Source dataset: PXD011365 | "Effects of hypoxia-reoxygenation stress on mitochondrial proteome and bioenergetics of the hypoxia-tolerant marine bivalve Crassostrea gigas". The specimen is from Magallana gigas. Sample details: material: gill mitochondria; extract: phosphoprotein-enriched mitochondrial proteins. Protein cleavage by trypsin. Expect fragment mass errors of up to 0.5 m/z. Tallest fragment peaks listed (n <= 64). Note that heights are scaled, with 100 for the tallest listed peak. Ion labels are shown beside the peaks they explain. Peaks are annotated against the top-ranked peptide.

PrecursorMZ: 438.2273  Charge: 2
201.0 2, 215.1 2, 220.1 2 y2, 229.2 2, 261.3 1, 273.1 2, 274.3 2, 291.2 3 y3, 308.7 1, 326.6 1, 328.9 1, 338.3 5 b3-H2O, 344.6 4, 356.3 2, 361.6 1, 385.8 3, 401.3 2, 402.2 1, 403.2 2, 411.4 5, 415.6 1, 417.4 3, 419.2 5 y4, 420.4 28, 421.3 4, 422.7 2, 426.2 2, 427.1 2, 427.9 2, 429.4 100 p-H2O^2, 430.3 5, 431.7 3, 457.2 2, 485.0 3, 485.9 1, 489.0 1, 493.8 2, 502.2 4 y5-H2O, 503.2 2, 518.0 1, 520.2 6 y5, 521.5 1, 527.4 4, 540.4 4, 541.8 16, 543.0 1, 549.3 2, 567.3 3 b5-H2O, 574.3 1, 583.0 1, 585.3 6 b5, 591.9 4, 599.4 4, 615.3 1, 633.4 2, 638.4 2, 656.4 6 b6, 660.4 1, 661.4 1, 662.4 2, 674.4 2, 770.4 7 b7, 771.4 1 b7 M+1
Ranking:
- ELLTQANS 0.99
PTMs: none; Chemical formula: C36H62N10O15; Monoisotopic mass: 874.4396 Da; Precursor mass error: +0.5 ppm; Backbone bonds with an ion: 5 of 7; Precursor neutral mass: 874.440 Da; Order not fixed by the main ion series: E1-L3